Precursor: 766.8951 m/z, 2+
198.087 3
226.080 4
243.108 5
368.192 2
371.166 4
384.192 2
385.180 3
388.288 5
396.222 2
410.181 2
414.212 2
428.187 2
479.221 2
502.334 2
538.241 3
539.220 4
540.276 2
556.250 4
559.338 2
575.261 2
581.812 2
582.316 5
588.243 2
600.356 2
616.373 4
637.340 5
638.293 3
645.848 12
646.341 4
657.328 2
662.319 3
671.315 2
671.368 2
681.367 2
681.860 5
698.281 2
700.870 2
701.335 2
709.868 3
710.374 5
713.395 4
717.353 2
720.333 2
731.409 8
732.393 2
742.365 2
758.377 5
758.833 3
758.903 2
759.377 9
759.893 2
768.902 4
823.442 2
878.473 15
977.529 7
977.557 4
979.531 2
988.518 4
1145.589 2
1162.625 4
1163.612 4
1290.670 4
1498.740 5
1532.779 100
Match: NGAQGQVFDGGNKIK
Assignment confidence: 0.99
Other candidates: none found
Mods: none
Chemical formula: C65H105N21O22
Calculated monoisotopic mass: 1531.7743 Da
Share of listed intensity explained: 69%
Bond coverage: 11 of 14
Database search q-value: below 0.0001
From protein: Peptidase M1 membrane alanine aminopeptidase domain-containing protein (SAMN05444388_104142, A0A1M5MDU4)
Location: 132-146
Protein's organism: Flavobacterium johnsoniae
Measured neutral mass: 1531.776 Da
Peaks accounted for:
mz,ion
388.29,y3
502.33,y4
616.37,y6
731.41,y7
878.47,y8
977.53,y9
1162.63,y11
581.81,y11^2
1290.67,y12
645.85,y12^2
681.37,y13^2
709.87,y14^2
243.11,b3
371.17,b4
428.19,b5
556.25,b6
713.40,y7-18
1145.59,y11-17
637.34,y12-17^2
700.87,y14-18^2
226.08,b3-17
410.18,b5-18
538.24,b6-18
539.22,b6-17
638.29,b7-17
758.38,parent-17^2
1532.78,parent
385.18,int AQGQ
710.37,y14^2+i

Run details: The biological source of the sample is Flavobacterium johnsoniae. Experimental condition: medium: CYE medium. The proteins had been digested by trypsin. Instrument used: timsTOF Pro.